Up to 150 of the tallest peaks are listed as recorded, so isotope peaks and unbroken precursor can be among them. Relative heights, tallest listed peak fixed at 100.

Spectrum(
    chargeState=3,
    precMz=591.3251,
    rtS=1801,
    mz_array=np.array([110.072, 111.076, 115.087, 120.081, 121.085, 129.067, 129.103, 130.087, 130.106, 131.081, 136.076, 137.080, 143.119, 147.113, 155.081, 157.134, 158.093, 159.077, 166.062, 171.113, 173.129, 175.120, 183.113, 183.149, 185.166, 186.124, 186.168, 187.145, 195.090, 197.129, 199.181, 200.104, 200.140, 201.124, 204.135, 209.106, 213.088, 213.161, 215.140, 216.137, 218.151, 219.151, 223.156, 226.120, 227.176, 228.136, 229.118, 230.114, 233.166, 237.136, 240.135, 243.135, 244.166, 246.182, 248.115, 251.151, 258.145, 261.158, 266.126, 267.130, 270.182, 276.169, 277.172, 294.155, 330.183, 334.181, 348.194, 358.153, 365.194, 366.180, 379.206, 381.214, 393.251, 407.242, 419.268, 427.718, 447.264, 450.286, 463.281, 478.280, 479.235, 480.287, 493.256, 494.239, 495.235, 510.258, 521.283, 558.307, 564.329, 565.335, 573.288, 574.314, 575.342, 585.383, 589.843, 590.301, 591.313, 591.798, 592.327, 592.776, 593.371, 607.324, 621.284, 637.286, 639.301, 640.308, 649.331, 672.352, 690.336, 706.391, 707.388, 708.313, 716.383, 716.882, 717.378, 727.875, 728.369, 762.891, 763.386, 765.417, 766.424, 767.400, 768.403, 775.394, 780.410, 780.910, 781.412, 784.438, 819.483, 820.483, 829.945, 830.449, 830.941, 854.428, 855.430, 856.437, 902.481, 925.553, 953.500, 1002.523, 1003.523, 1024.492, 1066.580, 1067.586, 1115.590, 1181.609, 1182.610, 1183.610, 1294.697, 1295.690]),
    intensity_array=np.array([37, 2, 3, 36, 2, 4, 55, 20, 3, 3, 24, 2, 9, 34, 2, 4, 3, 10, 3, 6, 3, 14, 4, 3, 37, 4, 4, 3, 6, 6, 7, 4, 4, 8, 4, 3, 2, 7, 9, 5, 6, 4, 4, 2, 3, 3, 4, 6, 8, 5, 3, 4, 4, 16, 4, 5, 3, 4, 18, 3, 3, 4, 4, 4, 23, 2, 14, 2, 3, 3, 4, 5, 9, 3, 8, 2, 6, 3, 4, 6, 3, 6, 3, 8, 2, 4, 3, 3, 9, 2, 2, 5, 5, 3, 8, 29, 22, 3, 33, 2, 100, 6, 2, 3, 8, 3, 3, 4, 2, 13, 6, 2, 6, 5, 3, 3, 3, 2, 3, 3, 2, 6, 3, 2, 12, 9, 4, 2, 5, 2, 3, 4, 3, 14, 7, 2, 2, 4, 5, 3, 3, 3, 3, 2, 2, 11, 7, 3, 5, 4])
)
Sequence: LVGAHIDLVSKEEYAK, probability 0.99
Theoretical neutral mass: 1770.9516 Da | Matched intensity: 41% | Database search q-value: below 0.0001 | Order not fixed by the main ion series: none
Interpreted peaks:
- 110.072: immonium H
- 111.076: immonium H M+1
- 129.103: y1-H2O
- 130.087: y1-NH3
- 130.106: y1-H2O M+1
- 136.076: immonium Y
- 137.080: immonium Y M+1
- 147.113: y1
- 185.166: a2
- 186.168: a2 M+1
- 200.140: y2-H2O
- 201.124: y2-NH3
- 213.161: b2
- 218.151: y2
- 228.136: internal-VGA
- 266.126: internal-GAH
- 267.130: internal-GAH M+1
- 270.182: b3
- 365.194: internal-VGAH
- 366.180: internal-HID
- 381.214: y3
- 427.718: y7++
- 450.286: a5
- 478.280: b5
- 510.258: y4
- 639.301: y5
- 640.308: y5 M+1
- 706.391: b7
- 707.388: b7 M+1
- 716.383: y12++
- 716.882: y12++ M+1
- 717.378: y12++ M+2
- 767.400: y6
- 768.403: y6 M+1
- 780.410: y14++
- 780.910: y14++ M+1
- 781.412: y14++ M+2
- 819.483: b8
- 820.483: b8 M+1
- 829.945: y15++
- 830.449: y15++ M+1
- 854.428: y7
- 855.430: y7 M+1
- 856.437: y7 M+2
- 953.500: y8
- 1066.580: y9
- 1067.586: y9 M+1
- 1181.609: y10
- 1182.610: y10 M+1
- 1183.610: y10 M+2
- 1294.697: y11
- 1295.690: y11 M+1

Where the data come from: The digesting enzyme was trypsin. Frag. method: HCD.